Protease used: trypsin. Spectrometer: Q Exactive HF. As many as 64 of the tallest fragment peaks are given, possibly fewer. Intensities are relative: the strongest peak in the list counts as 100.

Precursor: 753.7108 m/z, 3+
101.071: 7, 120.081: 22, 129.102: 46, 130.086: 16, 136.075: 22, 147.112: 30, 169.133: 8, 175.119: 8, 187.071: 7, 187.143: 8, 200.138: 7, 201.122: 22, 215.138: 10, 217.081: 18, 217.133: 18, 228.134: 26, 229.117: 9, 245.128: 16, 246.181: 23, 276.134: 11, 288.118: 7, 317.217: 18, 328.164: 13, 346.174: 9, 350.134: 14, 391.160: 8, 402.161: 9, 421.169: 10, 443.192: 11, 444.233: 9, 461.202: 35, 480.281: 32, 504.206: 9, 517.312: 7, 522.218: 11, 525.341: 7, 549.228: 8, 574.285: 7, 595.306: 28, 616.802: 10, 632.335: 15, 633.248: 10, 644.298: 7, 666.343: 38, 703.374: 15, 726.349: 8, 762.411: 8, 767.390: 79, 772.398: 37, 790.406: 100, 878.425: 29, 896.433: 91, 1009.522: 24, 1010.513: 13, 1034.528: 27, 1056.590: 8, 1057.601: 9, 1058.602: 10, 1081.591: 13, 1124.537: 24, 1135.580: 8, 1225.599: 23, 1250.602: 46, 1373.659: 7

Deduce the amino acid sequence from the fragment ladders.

At charge 3+, a precursor m/z of 753.7108 gives a neutral mass of 2258.111 Da.

y series, reading in from the C-terminus, initial value water plus a proton (19.018):
y1 147.112: +128.094 = K
y2 246.181: +99.069 = V
y3 317.217: +71.036 = A
y4 480.281: +163.064 = Y
y5 595.306: +115.025 = D
y6 666.343: +71.037 = A
y7 767.390: +101.047 = T
y8 896.433: +129.043 = E
y9 1009.522: +113.089 = L/I
y10 1124.537: +115.015 = D
y11 1225.599: +101.062 = T
Last y ion to MH+: 1033.52 = a gap (residues unknown)

b ladder as read from the N-terminus, with a proton (1.007) as the base:
b? 517.312: +516.305 = a gap (residues unknown)
b? 632.335: +115.023 = D
b? 703.374: +71.039 = A
b? 790.406: +87.032 = S
b? 1034.528: +244.122 = a gap, perhaps F + P, or L/I + M
b? 1135.580: +101.052 = T
b? 1250.602: +115.022 = D

Reading, N- to C-terminus: (516.305 Da)DAS(244.122 Da)TDLETADYAVK (unresolved stretches are given as masses). Mass does not tell L from I, so L stands for either.

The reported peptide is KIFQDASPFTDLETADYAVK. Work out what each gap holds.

Gap 516.305 -> KIFQ (516.306)
Gap 244.122 -> PF (244.121)
Whole peptide: calculated 2258.111 Da, measured 2258.111.

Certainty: almost certain
Interpreted peaks: 790.406 b7, 896.433 y8, 767.390 y7, 129.102 y1-H2O, 1250.602 b11, 666.343 y6, 772.398 b7-H2O, 461.202 int. PFTD, 480.281 y4, 147.112 y1, 878.425 y8-H2O, 595.306 y5, 1034.528 b9, 1009.522 y9, 1124.537 y10, 1225.599 y11, 246.181 y2, 120.081 Imm-F, 201.122 int. DL-CO, 136.075 Imm-Y, 217.133 int. PF-CO, 317.217 y3, 217.081 int. TD, 130.086 y1-NH3, 245.128 int. PF, 632.335 b5, 703.374 b6, 350.134 int. ADY, 328.164 int. PFT-H2O, 276.134 int. FQ, 616.802 b11-H2O²⁺, 421.169 int. ADYA, 346.174 int. PFT, 229.117 int. DL, 444.233 b8²⁺, 402.161 int. QDAS, 762.411 a7, 1135.580 b10, 726.349 y13-H2O²⁺, 391.160 int. FQD, 187.071 int. DA, 517.312 b4, 574.285 int. PFTDL, 288.118 int. TAD, 101.071 Imm-Q